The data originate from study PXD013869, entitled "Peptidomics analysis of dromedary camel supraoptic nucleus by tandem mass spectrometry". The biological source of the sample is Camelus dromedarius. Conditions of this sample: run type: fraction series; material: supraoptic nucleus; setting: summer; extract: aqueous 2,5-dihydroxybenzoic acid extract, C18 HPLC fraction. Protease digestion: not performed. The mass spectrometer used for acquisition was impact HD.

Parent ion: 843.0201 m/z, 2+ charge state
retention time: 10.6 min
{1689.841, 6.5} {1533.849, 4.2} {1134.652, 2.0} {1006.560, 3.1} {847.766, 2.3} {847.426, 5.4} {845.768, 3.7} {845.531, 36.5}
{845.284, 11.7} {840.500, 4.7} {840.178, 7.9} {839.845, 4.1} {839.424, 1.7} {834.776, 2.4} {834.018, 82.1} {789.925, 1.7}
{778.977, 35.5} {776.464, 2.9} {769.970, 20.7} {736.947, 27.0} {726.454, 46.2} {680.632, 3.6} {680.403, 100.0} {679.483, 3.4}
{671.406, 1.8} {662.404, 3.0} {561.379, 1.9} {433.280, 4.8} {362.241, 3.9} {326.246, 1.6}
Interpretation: VLLPKKTESQKAKSK (confidence 99%)
Elemental formula: C75H137N21O22
Theoretical neutral mass: 1684.0247 Da
Share of listed intensity explained: 69%
Bonds covered: 10 of 14
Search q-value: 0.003
Protein match: Histone H2A (Cadr_000029224, A0A5N4C5Y0)
Location: 114-128
Order taken from the database: V1-L2, P4-K5, T7-E8, S9-Q10
Assignments:
680.403,y12++
834.018,prec-H2O++
726.454,b13++
736.947,y13++
769.970,b14++
433.280,y4
362.241,y3
679.483,b6
1006.560,y9
662.404,b12++
776.464,y7
1134.652,y10
561.379,y5
326.246,b3